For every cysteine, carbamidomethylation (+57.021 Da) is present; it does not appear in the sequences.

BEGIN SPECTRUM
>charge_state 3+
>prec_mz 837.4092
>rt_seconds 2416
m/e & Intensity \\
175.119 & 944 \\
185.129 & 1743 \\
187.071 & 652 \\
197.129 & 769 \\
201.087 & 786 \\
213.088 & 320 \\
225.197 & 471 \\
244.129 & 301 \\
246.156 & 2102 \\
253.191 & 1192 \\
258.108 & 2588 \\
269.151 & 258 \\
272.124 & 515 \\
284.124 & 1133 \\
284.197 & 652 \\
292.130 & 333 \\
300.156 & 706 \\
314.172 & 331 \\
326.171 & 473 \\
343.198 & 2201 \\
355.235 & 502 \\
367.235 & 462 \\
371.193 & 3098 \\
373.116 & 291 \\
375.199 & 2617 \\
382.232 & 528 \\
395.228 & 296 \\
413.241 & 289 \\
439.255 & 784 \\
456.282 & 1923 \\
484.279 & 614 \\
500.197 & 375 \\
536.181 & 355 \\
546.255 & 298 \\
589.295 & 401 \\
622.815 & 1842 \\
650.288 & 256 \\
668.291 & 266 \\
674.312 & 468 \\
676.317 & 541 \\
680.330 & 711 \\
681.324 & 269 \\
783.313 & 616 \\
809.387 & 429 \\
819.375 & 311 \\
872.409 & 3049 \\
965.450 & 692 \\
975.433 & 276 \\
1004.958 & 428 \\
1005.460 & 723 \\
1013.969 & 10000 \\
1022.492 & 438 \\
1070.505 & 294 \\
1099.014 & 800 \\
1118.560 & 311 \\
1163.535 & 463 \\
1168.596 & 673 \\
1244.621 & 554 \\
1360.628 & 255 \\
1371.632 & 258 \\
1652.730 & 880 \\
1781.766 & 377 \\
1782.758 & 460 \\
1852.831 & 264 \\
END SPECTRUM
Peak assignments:
175.119 → y1
246.156 → y2
375.199 → y3
589.295 → y5
975.433 → y8
1244.621 → y10
622.815 → y10++
680.330 → y11++
872.409 → y15++
965.450 → y17++
1013.969 → y18++
1070.505 → y19++
1099.014 → y20++
1163.535 → y21++
185.129 → b2
314.172 → b3
371.193 → b4
484.279 → b5
1004.958 → y18-H2O++
1005.460 → y18-NH3++
343.198 → a4
456.282 → a5
187.071 → EG internal
201.087 → AE internal
258.108 → EQ internal
284.124 → PGE internal
300.156 → EGL internal
500.197 → PTADD internal
Leading candidate: IAEGLPGEPTADDLREQEVDEAR
Estimated confidence: 0.99
Runners-up: none
Formula: C104H168N30O42
Calculated monoisotopic mass: 2509.1932 Da
Share of listed intensity explained: 72%
Observed mass: 2509.206 Da
Order not fixed by the main ion series: I1-A2, G7-E8, P9-D12, L14-R15, E16-E18, V19-D20

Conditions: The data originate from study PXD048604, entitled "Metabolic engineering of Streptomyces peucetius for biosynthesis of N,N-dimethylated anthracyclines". Biological source: Streptomyces peucetius subsp. caesius. The proteins had been digested by trypsin. The measurements used Q Exactive HF as the mass spectrometer and HCD for fragmentation.